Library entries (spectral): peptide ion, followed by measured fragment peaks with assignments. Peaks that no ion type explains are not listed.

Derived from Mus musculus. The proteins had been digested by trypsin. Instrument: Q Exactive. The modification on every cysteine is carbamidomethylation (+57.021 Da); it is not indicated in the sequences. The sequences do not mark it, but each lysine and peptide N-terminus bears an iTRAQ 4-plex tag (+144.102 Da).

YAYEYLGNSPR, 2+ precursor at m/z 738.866
136.076	34	Y immonium
145.108	75	tag ion
157.097	16	internal SP-CO
158.093	13	y1-NH3
167.081	12	internal SP-H2O
175.119	55	y1
185.093	12	internal SP
207.113	9	internal AY-CO
235.108	11	internal AY
255.145	62	y2-NH3
272.172	32	y2
280.177	21	a1
293.113	16	internal YE
308.173	52	b1
342.177	14	y3-NH3
359.202	11	y3
364.150	14	internal AYE
379.210	33	b2
456.217	11	y4-NH3
514.279	29	a3
527.214	15	internal AYEY
530.268	35	y5
542.275	29	b3
643.357	28	y6
671.317	55	b4
806.417	69	y7
834.379	25	b5
935.459	55	y8
1098.522	58	y9
1169.558	100	y10
Certainty: very strong